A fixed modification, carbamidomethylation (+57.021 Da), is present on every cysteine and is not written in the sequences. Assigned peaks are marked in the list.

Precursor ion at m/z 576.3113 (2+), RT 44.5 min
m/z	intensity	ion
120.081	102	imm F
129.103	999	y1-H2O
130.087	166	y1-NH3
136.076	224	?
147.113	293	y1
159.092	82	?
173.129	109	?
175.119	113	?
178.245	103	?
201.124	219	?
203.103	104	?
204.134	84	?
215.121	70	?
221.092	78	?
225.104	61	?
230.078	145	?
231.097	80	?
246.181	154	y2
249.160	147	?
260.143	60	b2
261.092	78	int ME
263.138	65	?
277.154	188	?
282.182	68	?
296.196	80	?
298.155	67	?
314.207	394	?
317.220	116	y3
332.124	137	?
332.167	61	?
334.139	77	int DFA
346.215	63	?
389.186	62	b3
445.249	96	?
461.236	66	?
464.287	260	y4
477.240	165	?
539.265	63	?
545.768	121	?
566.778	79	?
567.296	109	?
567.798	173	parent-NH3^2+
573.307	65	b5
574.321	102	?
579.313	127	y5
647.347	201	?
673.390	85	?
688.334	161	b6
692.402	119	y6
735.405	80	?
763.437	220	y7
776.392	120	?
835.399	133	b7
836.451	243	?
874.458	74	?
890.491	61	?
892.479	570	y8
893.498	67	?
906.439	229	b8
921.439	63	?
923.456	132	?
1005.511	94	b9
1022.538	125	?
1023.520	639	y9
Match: KMEAIDFAVK - 0.99
Chemical formula: C52H86N12O15S
Bond coverage: 9 of 9
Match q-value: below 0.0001

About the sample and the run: The sample was sourced from Moorella thermoacetica ATCC 39073. Conditions of this sample: strain: ATCC 39073. Digestion: trypsin. The instrument in this experiment was Orbitrap Fusion Lumos; ions were fragmented by HCD.